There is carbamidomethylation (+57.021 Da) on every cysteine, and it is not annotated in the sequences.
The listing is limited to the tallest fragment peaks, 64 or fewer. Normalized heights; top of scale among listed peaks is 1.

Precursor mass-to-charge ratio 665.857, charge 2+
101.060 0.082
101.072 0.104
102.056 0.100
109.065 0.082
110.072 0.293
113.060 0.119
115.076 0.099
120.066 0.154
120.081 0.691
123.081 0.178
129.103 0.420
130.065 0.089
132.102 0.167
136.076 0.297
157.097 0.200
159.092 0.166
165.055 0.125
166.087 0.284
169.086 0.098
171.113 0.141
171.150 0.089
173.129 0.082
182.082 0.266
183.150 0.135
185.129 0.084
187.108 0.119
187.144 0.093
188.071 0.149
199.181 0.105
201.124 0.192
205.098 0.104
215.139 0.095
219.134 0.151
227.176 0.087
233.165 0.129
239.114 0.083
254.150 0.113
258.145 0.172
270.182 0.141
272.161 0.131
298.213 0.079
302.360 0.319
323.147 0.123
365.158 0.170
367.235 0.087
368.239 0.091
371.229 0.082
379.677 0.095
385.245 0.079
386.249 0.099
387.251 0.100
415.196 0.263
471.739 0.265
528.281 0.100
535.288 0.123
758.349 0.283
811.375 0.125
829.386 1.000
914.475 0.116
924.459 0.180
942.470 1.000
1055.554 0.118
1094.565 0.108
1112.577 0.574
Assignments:
829.386 → b8
942.470 → b9
120.081 → immonium F
1112.577 → b11
129.103 → internal-GV-CO
110.072 → immonium H
758.349 → b7
471.739 → b9++
415.196 → b8++
157.097 → internal-GV
201.124 → y2-H2O
924.459 → b9-H2O
258.145 → y3-H2O
120.066 → y1
219.134 → y2
270.182 → internal-LGV
171.113 → internal-LG
811.375 → b8-H2O
1055.554 → b10
914.475 → a9
1094.565 → b11-H2O
199.181 → internal-LL-CO
205.098 → internal-GF
528.281 → b10++
102.056 → y1-H2O
379.677 → b7++
215.139 → internal-TL
187.144 → internal-TL-CO
227.176 → internal-LL
185.129 → internal-AL
239.114 → b2
371.229 → y4-H2O
298.213 → internal-ALL
Assignment: HTLSGFDALLGVT - very high
Mods: none; Calculated monoisotopic mass: 1329.6929 Da; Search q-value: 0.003; Neutral mass: 1329.699 Da; Cleavage: one end was not made by the enzyme; Residues the ladder does not order: H1-T2, L3-D7

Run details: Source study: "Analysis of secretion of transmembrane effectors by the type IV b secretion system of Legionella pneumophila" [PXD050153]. The biological source of the sample is Legionella pneumophila. Protein digestion was performed with trypsin. Instrument and fragmentation method: Q Exactive, HCD.